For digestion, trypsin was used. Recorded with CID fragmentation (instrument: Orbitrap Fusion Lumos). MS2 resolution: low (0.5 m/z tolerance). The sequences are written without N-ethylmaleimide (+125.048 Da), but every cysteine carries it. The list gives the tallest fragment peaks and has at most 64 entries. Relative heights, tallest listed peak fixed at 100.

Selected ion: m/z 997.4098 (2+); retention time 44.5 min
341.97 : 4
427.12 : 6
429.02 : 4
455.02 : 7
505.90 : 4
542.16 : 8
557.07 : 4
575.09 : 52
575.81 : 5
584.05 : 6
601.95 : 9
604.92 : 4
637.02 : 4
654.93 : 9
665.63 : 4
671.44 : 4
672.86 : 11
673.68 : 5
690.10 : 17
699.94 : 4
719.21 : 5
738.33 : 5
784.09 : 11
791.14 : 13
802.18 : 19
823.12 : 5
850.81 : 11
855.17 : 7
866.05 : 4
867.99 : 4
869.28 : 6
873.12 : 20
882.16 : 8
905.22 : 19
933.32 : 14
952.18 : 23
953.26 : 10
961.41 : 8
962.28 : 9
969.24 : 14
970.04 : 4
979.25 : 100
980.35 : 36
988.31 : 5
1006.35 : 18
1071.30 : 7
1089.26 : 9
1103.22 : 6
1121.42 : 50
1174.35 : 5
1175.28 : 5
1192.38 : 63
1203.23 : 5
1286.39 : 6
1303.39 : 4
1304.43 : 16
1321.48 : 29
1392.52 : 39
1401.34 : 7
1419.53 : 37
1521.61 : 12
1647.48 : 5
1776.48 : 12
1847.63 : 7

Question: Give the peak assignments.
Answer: 341.97: b3-H2O, 455.02: b4-H2O, 557.07: y5-H2O, 575.09: y5, 584.05: b5-H2O, 601.95: b5, 654.93: b6-H2O, 672.86: b6, 673.68: b6 iso1, 690.10: y6, 784.09: b7-H2O, 791.14: y7, 802.18: b7, 855.17: b8-H2O, 873.12: b8, 905.22: y8, 933.32: y17++, 1006.35: y9, 1071.30: b10-H2O, 1089.26: b10, 1103.22: y10-H2O, 1121.42: y10, 1174.35: y11-H2O, 1192.38: y11, 1203.23: b11, 1286.39: b12-H2O, 1303.39: y12-H2O, 1304.43: b12, 1321.48: y12, 1392.52: y13, 1401.34: b13-H2O, 1419.53: b13, 1521.61: y14, 1647.48: b15, 1776.48: b16

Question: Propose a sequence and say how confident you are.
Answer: EDDLEAEADTNTDPMEAK
How sure: 0.99
Also possible: none

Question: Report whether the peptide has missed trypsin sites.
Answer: There are none.

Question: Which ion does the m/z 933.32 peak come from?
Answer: The ion y17++ accounts for m/z 933.32: the last 17 residues (DDLEAEADTNTDPMEAK), charge 2+.